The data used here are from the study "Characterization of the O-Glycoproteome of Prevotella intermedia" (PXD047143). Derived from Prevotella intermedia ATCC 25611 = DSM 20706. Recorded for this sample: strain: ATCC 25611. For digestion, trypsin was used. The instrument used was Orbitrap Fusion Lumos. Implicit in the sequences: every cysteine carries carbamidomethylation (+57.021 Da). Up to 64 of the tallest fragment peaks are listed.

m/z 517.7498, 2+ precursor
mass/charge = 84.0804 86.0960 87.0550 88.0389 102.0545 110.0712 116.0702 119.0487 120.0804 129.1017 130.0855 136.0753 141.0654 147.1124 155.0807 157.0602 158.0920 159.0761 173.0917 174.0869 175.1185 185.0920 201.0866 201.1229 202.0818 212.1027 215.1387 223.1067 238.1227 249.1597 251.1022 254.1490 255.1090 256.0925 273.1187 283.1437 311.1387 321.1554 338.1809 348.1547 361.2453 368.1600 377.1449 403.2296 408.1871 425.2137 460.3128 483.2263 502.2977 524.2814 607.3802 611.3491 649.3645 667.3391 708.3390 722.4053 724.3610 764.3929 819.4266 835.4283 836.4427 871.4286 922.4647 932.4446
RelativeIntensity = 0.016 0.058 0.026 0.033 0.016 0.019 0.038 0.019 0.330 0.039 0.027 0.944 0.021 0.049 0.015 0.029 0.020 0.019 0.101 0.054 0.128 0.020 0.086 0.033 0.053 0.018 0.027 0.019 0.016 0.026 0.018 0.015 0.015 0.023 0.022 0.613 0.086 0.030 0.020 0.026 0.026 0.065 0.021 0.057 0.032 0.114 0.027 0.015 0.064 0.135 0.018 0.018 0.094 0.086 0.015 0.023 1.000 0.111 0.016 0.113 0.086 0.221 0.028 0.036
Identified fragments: 175.1185 (y1), 338.1809 (y2), 425.2137 (y3), 667.3391 (y5), 724.3610 (y6), 871.4286 (y7), 311.1387 (b2), 368.1600 (b3), 158.0920 (y1-NH3), 321.1554 (y2-NH3), 408.1871 (y3-NH3), 283.1437 (a2), 201.1229 (internal-LS), 223.1067 (internal-SY-CO), 251.1022 (internal-SY), 86.0960 (immonium L/I), 102.0545 (immonium E), 120.0804 (immonium F), 136.0753 (immonium Y)
Candidates:
1. YFGELSYR (very high, 99%)
Chemical formula: C49H67N11O14; Calculated mass: 1033.4869 Da; Mass error: -1.8 ppm; Share of listed intensity explained: 69%; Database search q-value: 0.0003; Source protein: SusC/RagA family protein (CUC04_06010, A0A2G9IGV5); Position in protein: 644-651; Organism: Prevotella intermedia; Observed mass: 1033.485 Da; Order taken from the database: E4-L5